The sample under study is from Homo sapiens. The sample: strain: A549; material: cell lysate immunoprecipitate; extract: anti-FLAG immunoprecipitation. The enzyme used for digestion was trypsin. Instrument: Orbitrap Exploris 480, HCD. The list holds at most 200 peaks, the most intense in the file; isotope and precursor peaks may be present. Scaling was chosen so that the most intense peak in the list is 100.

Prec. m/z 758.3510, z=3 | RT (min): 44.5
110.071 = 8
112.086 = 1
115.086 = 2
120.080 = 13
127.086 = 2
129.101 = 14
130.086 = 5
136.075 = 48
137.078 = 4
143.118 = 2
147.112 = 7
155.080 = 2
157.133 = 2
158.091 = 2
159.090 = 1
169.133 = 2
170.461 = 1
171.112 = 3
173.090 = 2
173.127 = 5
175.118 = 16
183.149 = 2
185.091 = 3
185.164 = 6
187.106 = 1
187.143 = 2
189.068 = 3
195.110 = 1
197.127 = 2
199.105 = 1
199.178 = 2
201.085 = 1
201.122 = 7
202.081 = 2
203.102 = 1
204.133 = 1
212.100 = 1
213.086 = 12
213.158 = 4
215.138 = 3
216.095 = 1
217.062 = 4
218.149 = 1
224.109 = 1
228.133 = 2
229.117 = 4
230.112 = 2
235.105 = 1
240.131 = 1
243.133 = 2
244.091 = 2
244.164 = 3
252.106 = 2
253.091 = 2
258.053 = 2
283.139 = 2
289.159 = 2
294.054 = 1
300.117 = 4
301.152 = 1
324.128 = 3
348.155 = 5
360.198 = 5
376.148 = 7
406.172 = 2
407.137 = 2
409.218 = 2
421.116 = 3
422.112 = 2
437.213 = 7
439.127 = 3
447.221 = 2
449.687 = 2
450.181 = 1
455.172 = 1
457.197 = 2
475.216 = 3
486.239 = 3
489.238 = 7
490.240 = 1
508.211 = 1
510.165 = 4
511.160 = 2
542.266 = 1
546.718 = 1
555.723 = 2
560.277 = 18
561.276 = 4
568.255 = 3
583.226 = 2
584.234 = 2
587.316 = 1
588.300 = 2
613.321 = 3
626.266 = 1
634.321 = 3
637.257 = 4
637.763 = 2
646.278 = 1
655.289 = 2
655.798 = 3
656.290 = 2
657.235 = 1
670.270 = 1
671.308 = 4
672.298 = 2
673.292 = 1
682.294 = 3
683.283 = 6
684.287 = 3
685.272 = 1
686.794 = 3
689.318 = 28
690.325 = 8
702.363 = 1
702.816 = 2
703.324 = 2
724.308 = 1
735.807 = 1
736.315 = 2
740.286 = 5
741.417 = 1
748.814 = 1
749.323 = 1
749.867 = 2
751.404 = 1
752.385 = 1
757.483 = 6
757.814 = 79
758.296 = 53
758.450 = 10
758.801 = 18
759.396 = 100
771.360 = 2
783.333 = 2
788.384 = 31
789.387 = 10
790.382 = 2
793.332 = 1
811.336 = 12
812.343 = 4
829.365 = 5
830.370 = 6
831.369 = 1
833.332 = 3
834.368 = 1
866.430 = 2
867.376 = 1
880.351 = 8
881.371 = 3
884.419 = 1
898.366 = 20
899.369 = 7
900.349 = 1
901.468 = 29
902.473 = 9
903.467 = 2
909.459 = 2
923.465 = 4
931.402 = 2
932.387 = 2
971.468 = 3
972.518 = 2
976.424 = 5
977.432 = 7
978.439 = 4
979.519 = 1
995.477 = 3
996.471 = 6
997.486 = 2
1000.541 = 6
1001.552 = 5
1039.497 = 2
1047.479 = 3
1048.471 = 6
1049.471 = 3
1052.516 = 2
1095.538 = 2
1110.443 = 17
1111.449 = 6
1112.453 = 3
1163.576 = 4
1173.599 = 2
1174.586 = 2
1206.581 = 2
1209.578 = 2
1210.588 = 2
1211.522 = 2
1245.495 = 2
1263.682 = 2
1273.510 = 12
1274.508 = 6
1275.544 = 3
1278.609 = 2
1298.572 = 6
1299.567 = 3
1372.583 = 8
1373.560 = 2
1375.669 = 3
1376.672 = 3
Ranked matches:
#1 HDAIMDGASPDYVLVEAEANR: 99%
Elemental formula: C96H149N27O35S | Calculated monoisotopic mass: 2272.0430 Da | Precursor error: -5.2 ppm | Share of listed intensity explained: 44% | Cleavages seen: 18 of 20 | Protein match: DNA excision repair protein ERCC-6 (ERCC6, Q03468) | Location: 1268-1288 | Taxon: Homo sapiens | Observed mass: 2272.031 Da | Order not fixed by the main ion series: H1-D2, G7-A8
Fragment ions: Imm-H (110.071); Imm-R-NH3 (112.086); Imm-Y (136.075); Imm-Y isotope (137.078); y1-NH3 (158.091); int(EA-CO) (173.090); y1 (175.118); int(SP) (185.091); int(VL-CO) (185.164); int(EA) (201.085); int(VE-CO) (201.122); int(PD) (213.086); int(VL) (213.158); int(GAS) (216.095); int(VE) (229.117); int(DGA) (244.091); b2 (253.091); y2 (289.159); int(SPD) (300.117); b3 (324.128); y3 (360.198); int(PDY) (376.148); b8++ (406.172); a4 (409.218); b4 (437.213); b9++ (449.687); int(PDYV) (475.216); y4 (489.238); y4 isotope (490.240); y5-H2O (542.266); b11-H2O++ (546.718); b11++ (555.723); y5 (560.277); y5 isotope (561.276); b5 (568.255); int(PDYVL) (588.300); b12++ (637.257); b12++ isotope (637.763); y6-H2O (671.308); y6-NH3 (672.298); b6 (683.283); b6 isotope (684.287); b13++ (686.794); y6 (689.318); y6 isotope (690.325); y7-NH3 (771.360); y7 (788.384); y7 isotope (789.387); b8-H2O (793.332); b8 (811.336); b8 isotope (812.343); b9-H2O (880.351); b9 (898.366); b9 isotope (899.369); y8 (901.468); y8 isotope (902.473); y9 (1000.541); y9 isotope (1001.552); b11 (1110.443); b11 isotope (1111.449); b11 2nd isotope (1112.453); b12 (1273.510); b12 isotope (1274.508); y11 (1278.609); b13 (1372.583); y12 (1375.669); y12 isotope (1376.672)